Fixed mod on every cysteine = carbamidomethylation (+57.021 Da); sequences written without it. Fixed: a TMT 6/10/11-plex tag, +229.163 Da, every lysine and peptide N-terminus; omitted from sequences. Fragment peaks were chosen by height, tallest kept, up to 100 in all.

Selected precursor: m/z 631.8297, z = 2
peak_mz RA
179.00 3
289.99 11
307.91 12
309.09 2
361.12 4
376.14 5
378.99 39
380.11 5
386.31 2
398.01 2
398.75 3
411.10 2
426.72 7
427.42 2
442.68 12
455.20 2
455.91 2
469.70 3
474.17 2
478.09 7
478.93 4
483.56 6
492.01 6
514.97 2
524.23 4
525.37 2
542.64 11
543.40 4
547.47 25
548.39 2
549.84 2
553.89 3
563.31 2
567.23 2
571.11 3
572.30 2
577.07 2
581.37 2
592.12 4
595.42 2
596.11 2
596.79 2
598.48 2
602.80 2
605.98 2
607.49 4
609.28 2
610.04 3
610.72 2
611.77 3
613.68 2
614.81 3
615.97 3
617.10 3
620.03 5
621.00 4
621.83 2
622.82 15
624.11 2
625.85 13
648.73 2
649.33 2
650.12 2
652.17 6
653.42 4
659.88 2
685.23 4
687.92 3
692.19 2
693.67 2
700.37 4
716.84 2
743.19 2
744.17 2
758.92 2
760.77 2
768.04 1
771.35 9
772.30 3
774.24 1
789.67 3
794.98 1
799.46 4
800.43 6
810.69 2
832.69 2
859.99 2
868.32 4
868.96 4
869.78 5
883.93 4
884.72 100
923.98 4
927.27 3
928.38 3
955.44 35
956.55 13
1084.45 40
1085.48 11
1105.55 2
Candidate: EVIEAIAEC
Posterior probability: 99%
Close rivals: nothing close
Elemental formula: C51[13C]4H92N11[15N]O19S
Backbone bonds with an ion: 6 of 8
Fragment annotation: y1 179.00, y2-H2O 289.99, y2 307.91, y3 378.99, y3 13C 380.11, y4 492.01, precursor-H2O++ 622.82, y6 692.19, b4 700.37, b5 771.35, b5 13C 772.30, b7 955.44, b7 13C 956.55, b8 1084.45, b8 13C 1085.48

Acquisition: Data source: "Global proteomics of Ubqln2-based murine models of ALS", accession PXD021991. Organisms in this study: Homo sapiens and Mus musculus. The proteins had been digested by trypsin. Fragmentation used: CID. Fragment tolerance: 0.5 m/z.